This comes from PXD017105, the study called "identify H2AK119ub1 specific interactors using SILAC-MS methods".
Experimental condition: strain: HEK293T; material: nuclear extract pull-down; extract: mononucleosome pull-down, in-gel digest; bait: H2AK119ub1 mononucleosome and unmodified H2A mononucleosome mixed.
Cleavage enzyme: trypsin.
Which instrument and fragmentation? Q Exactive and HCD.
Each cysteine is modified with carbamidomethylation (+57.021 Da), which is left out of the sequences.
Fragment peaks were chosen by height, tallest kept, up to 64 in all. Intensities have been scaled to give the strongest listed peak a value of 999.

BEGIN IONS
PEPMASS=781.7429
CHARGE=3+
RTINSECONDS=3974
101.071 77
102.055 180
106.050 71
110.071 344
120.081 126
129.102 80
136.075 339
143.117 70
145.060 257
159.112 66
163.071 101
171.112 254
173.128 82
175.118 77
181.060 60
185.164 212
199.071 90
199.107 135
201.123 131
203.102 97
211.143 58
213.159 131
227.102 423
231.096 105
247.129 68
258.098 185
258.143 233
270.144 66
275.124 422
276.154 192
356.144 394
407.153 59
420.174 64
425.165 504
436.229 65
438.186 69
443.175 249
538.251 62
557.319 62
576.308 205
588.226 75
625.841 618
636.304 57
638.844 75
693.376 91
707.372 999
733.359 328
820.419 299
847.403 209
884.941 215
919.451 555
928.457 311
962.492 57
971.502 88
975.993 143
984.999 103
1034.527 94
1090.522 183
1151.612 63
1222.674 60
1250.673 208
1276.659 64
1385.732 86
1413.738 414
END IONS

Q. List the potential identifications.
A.
  HHYLRPSLFVYPEESLVIGS: 99%

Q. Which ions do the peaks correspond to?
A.
102.055  imm. E
106.050  y1
110.071  imm. H
120.081  imm. F
136.075  imm. Y
143.117  internal-IG-CO
145.060  y2-H2O
163.071  y2
171.112  internal-IG
173.128  internal-SL-CO
185.164  internal-LV-CO
199.107  internal-PE-CO
201.123  internal-SL
213.159  internal-LV
227.102  internal-PE
247.129  a2
258.143  y3-H2O
275.124  b2
276.154  y3
356.144  internal-PEE
420.174  b3-H2O
438.186  b3
443.175  internal-PEES
576.308  b9(2+)
625.841  b10(2+)
707.372  b5
820.419  b13(2+)
884.941  b14(2+)
919.451  b15-H2O(2+)
928.457  b15(2+)
975.993  b16-H2O(2+)
984.999  b16(2+)
1034.527  b17(2+)
1151.612  b9
1222.674  a10
1250.673  b10
1413.738  b11